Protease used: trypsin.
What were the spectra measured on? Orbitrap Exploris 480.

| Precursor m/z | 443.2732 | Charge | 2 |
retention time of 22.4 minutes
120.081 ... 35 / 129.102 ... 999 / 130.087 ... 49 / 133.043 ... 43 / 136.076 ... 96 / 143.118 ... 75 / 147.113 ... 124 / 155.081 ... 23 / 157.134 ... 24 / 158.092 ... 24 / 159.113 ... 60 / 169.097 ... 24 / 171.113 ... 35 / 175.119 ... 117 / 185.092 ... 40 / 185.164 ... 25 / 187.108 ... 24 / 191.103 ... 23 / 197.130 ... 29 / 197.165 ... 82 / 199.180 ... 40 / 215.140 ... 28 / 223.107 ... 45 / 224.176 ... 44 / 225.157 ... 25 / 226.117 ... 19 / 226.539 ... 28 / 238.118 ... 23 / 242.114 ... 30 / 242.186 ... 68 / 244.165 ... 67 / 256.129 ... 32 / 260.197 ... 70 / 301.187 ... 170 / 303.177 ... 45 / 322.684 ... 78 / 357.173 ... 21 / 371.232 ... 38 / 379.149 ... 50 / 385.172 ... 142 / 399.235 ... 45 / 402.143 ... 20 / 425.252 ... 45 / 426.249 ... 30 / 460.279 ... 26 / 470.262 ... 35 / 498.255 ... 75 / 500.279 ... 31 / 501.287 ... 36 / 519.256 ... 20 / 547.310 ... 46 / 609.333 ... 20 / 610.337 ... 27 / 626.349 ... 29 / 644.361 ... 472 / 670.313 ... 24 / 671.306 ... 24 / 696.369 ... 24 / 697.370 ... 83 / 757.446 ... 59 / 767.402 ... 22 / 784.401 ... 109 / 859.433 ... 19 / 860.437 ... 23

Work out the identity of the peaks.
y1 +K	147.113
y2 +L	260.197
y4 +AE	460.279
y5 +S	547.310
y6 +P	644.361
y6^2	322.684
y7 +L	757.446
b2 +KL	242.186
b6	626.349
y1-H2O	129.102
y1-NH3	130.087
y3-H2O	371.232
b2-H2O	224.176
b2-NH3	225.157
int. PSA-H2O	238.118
int. PSA	256.129
int. PSAE	385.172
int. PSAEL	498.255

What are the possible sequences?
KLPSAELK
How sure: confident, 99%
Close rivals: nothing close